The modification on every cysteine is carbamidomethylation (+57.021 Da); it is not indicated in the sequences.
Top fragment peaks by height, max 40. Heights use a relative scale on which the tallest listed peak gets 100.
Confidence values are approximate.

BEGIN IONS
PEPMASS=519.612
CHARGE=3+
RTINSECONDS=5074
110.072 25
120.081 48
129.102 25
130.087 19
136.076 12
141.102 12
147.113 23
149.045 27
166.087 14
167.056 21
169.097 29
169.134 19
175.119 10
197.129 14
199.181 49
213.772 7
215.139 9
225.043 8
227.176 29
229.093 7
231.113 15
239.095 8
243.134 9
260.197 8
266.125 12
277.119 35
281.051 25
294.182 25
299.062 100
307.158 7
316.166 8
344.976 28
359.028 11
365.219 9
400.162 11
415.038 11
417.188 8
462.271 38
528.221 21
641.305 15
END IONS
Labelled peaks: {"110.072": "immonium H", "120.081": "immonium F", "129.102": "y1-H2O", "130.087": "y1-NH3", "147.113": "y1", "294.182": "y2", "316.166": "PAF internal", "365.219": "y3", "400.162": "b3", "462.271": "y4", "528.221": "b4", "641.305": "b5"}
Assignment: FDHQLLNNLPAFK
Est. probability: 0.99
Mods: none
Chemical formula: C73H109N19O19
Monoisotopic mass: 1555.8147 Da
Intensity explained: 33%
Backbone bonds with an ion: 7 of 12
Observed mass: 1555.814 Da

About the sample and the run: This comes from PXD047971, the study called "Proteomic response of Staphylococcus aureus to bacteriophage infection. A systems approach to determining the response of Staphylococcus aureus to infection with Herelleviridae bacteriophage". Taxonomy: Staphylococcus aureus. The protease here was trypsin. Spectra from Q Exactive HF.